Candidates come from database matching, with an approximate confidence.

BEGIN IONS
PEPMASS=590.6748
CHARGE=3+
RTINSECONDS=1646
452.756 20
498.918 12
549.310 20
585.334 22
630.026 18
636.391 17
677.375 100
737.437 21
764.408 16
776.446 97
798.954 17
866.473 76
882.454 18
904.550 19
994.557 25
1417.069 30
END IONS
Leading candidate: RPPLATTEKVQQFVR, 90%
PTMs: none | Chemical formula: C79H132N24O22 | Intensity explained: 74% | Cleavages seen: 6 of 14 | Observed mass: 1769.003 Da | Order not fixed by the main ion series: R1-T6, Q12-R15
Ions assigned: y4 = 549.310, b6 = 636.391, y5 = 677.375, b7 = 737.437, y6 = 776.446, y14-NH3++ = 798.954, b8 = 866.473, y7 = 904.550, b9 = 994.557

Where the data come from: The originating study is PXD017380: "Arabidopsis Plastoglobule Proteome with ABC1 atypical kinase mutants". Sample organism: Arabidopsis thaliana. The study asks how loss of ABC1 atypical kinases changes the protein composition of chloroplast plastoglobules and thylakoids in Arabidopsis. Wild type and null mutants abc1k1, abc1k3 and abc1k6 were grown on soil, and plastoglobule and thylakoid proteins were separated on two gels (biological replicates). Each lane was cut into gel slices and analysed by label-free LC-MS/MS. Conditions of this sample: strain: Col-0; time: 2.5 weeks growth; medium: soil, 16 hour photoperiod. Peptides were produced with trypsin as the protease. Acquired on Q Exactive.